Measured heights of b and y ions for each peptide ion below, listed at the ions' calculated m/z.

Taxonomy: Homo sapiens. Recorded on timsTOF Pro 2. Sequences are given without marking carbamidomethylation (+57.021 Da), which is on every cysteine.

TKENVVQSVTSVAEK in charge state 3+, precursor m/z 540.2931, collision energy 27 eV
347.1925 57 y3+
446.2609 80 y4+
473.2354 25 b4+
533.2930 74 y5+
572.3038 100 b5+
634.3406 96 y6+
671.3723 53 b6+
672.3619 32 b13++
733.4091 15 y7+
820.4411 47 y8+
886.4629 44 b8+
948.4996 33 y9+
985.5313 84 b9+

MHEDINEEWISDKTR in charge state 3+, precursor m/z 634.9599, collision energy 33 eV
269.1067 4 b2+
276.1666 48 y2+
398.1493 38 b3+
404.2616 27 y3+
453.2456 28 y7++
513.1762 10 b4+
519.2885 25 y4+
582.2882 21 y9++
606.3206 100 y5+
626.2603 9 b5+
639.3097 5 y10++
719.4046 30 y6+
740.3032 19 b6+
753.3652 11 y12++
817.8865 5 y13++
869.3458 10 b7+
886.4159 15 y14++
905.4839 30 y7+
998.3884 10 b8+
1034.5265 15 y8+
1163.5691 4 y9+
1184.4677 4 b9+
1277.6121 4 y10+
1297.5518 19 b10+
1390.6962 4 y11+

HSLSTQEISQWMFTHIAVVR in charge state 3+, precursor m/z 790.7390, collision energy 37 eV
338.1823 20 b3+
373.2558 11 y3+
392.1852 73 b7++
425.2143 39 b4+
444.2929 34 y4+
448.7273 94 b8++
471.7796 19 y8++
492.2433 74 b9++
526.2620 30 b5+
537.2999 10 y9++
556.2725 100 b10++
557.3770 43 y5+
630.3395 29 y10++
649.3122 70 b11++
654.3206 38 b6+
694.3688 34 y11++
694.4359 43 y6+
737.8848 95 y12++
783.3632 9 b7+
795.4835 45 y7+
858.9481 50 y14++
896.4472 10 b8+
942.5519 9 y8+
963.9620 59 b16++
983.4792 20 b9+
999.4805 23 b17++
1049.0148 50 b18++
1073.5593 93 y18++
1073.5924 9 y9+
1098.5490 21 b19++
1111.5378 26 b10+
1117.0753 41 y19++
1259.6718 45 y10+
1297.6172 9 b11+
1428.6576 32 b12+
1474.7623 21 y12+

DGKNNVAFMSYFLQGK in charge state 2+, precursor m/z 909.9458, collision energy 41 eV
301.1506 64 b3+
332.1928 70 y3+
415.1936 73 b4+
445.2769 64 y4+
529.2365 100 b5+
592.3453 52 y5+
628.3049 97 b6+
699.3420 70 b7+
755.4086 38 y6+
842.4407 47 y7+
846.4105 34 b8+
973.4811 78 y8+
977.4509 41 b9+
1064.4829 62 b10+
1120.5496 17 y9+
1191.5867 89 y10+
1290.6552 36 y11+
1374.6147 42 b12+
1404.6980 61 y12+
1518.7410 72 y13+
1615.7573 19 b14+

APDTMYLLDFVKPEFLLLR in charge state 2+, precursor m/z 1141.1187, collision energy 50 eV
516.2123 56 b5+
679.2756 49 b6+
790.4822 49 y6+
792.3597 51 b7+
887.5349 31 y7+
1015.6299 53 y8+
1020.4706 100 b9+
1167.5391 47 b10+
1261.7667 22 y10+
1266.6075 49 b11+
1376.7937 80 y11+
1394.7024 87 b12+
1489.8777 27 y12+
1602.9618 53 y13+

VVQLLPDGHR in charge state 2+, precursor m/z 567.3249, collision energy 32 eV
312.1779 19 y2+
327.2027 18 b3+
369.1993 37 y3+
440.2867 8 b4+
581.2791 100 y5+
694.3631 21 y6+
807.4471 9 y7+
935.5057 8 y8+
1034.5741 18 y9+

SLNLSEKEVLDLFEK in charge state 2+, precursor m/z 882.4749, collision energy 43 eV
276.1554 39 y2+
315.1663 18 b3+
423.2238 97 y3+
428.2504 35 b4+
515.2824 46 b5+
536.3079 77 y4+
644.3250 52 b6+
651.3348 35 y5+
764.4189 14 y6+
863.4873 70 y7+
901.4625 65 b8+
992.5299 70 y8+
1000.5309 82 b9+
1113.6150 34 b10+
1120.6249 100 y9+
1228.6420 69 b11+
1249.6675 37 y10+
1336.6995 35 y11+
1488.7944 32 b13+
1563.8264 14 y13+
1617.8370 35 b14+